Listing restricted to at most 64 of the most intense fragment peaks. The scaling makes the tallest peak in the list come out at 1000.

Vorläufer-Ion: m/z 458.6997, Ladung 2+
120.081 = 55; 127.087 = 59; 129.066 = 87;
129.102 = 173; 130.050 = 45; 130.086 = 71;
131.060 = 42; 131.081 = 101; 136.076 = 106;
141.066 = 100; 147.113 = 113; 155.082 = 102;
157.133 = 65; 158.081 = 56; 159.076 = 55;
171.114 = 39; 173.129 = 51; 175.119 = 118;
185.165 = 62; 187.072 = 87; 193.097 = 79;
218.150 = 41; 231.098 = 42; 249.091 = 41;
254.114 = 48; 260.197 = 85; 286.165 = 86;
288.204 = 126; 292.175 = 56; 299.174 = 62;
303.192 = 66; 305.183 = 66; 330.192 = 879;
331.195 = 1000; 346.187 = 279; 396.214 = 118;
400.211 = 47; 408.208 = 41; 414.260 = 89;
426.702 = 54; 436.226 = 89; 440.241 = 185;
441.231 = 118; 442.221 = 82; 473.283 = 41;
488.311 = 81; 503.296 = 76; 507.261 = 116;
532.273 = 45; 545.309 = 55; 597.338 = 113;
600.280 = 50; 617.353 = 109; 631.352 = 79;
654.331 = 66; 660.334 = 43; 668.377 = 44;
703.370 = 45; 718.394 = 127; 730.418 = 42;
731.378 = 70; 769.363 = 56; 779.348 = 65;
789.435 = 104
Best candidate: M(+15.99)DFAMSAK 90%
Elemental formula: C38H61N9O13S2
Monoisotopic mass: 915.3830 Da
Precursor error: +2.0 ppm
Matched intensity: 13%
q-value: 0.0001
Source protein: Probable acyl-CoA dehydrogenase FadE2 (fadE2, P96831)
Stretches of unproven order: none
Assigned peaks:
120.081 = 55 "immonium F"; 127.087 = 59 "unassigned"; 129.066 = 87 "unassigned";
129.102 = 173 "y1-H2O"; 130.050 = 45 "unassigned"; 130.086 = 71 "y1-NH3";
131.060 = 42 "unassigned"; 131.081 = 101 "unassigned"; 136.076 = 106 "unassigned";
141.066 = 100 "unassigned"; 147.113 = 113 "y1"; 155.082 = 102 "unassigned";
157.133 = 65 "unassigned"; 158.081 = 56 "unassigned"; 159.076 = 55 "unassigned";
171.114 = 39 "unassigned"; 173.129 = 51 "unassigned"; 175.119 = 118 "unassigned";
185.165 = 62 "unassigned"; 187.072 = 87 "unassigned"; 193.097 = 79 "unassigned";
218.150 = 41 "y2"; 231.098 = 42 "unassigned"; 249.091 = 41 "unassigned";
254.114 = 48 "unassigned"; 260.197 = 85 "unassigned"; 286.165 = 86 "unassigned";
288.204 = 126 "unassigned"; 292.175 = 56 "unassigned"; 299.174 = 62 "unassigned";
303.192 = 66 "unassigned"; 305.183 = 66 "y3"; 330.192 = 879 "unassigned";
331.195 = 1000 "unassigned"; 346.187 = 279 "unassigned"; 396.214 = 118 "unassigned";
400.211 = 47 "unassigned"; 408.208 = 41 "unassigned"; 414.260 = 89 "unassigned";
426.702 = 54 "prec-CH4SO^2+"; 436.226 = 89 "y4"; 440.241 = 185 "unassigned";
441.231 = 118 "unassigned"; 442.221 = 82 "unassigned"; 473.283 = 41 "unassigned";
488.311 = 81 "unassigned"; 503.296 = 76 "unassigned"; 507.261 = 116 "y5";
532.273 = 45 "unassigned"; 545.309 = 55 "unassigned"; 597.338 = 113 "unassigned";
600.280 = 50 "unassigned"; 617.353 = 109 "unassigned"; 631.352 = 79 "unassigned";
654.331 = 66 "y6"; 660.334 = 43 "unassigned"; 668.377 = 44 "unassigned";
703.370 = 45 "unassigned"; 718.394 = 127 "unassigned"; 730.418 = 42 "unassigned";
731.378 = 70 "unassigned"; 769.363 = 56 "y7"; 779.348 = 65 "unassigned";
789.435 = 104 "unassigned"

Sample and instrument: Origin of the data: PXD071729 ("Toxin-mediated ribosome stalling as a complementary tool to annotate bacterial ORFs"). The sample originates from Mycobacterium tuberculosis H37Rv. Proteolysis: trypsin. Instrument for these spectra: Orbitrap Eclipse.